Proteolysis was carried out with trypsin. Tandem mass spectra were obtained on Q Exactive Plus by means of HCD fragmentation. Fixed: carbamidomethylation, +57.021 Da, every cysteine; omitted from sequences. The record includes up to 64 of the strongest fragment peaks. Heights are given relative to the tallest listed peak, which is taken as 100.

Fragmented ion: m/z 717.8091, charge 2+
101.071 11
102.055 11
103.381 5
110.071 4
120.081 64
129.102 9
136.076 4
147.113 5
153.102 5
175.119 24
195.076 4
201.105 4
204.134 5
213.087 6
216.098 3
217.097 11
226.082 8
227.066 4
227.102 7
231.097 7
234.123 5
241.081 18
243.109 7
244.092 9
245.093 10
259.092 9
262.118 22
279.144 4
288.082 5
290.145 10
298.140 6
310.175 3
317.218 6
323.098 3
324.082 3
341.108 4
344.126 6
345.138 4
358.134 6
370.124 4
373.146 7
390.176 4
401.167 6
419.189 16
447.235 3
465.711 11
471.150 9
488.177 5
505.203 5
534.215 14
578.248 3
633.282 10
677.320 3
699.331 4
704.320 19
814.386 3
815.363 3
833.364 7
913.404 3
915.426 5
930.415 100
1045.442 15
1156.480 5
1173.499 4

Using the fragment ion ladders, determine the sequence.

In neutral form, the 2+ precursor at m/z 717.8091 has a mass of 1433.604 Da.

y ladder, starting at 19.018 for water plus a proton, read from the C-terminus:
y1 175.119: +156.101 = R
y2 290.145: +115.026 = D
y3 419.189: +129.044 = E
y4 534.215: +115.026 = D
y5 633.282: +99.067 = V
y6 704.320: +71.038 = A
y7 833.364: +129.044 = E
y8 930.415: +97.051 = P
y9 1045.442: +115.027 = D
y10 1173.499: +128.057 = Q
Final y -> MH+: 261.11 = a mass that would fit F + N

b ladder, starting at 1.007 for a proton, read from the N-terminus:
b2 262.118: +261.111 = a mass that would fit F + N
b3 390.176: +128.058 = Q
b4 505.203: +115.027 = D

What the steps support is <gap 261.111>QDPEAVDEDR; they leave the rest open.

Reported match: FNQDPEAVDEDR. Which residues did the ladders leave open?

261.111 = FN (calculated 261.111)
Peptide mass: 1433.606 Da (calculated).

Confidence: 99%
What each peak is:
| m/z | ion |
|---|---|
| 930.415 | y8+ |
| 120.081 | imm(F) |
| 175.119 | y1+ |
| 262.118 | b2+ |
| 704.320 | y6+ |
| 419.189 | y3+ |
| 1045.442 | y9+ |
| 534.215 | y4+ |
| 101.071 | imm(Q) |
| 102.055 | imm(E) |
| 465.711 | y8++ |
| 290.145 | y2+ |
| 633.282 | y5+ |
| 245.093 | b2-NH3+ |
| 244.092 | int. QD |
| 833.364 | y7+ |
| 227.102 | int. PE |
| 243.109 | int. NQ |
| 373.146 | b3-NH3+ |
| 213.087 | int. DP |
| 358.134 | int. NQD |
| 298.140 | int. PEA |
| 1156.480 | y10-NH3+ |
| 505.203 | b4+ |
| 488.177 | b4-NH3+ |
| 234.123 | a2+ |
| 1173.499 | y10+ |
| 390.176 | b3+ |
| 216.098 | int. QD-CO |
| 578.248 | y10-H2O++ |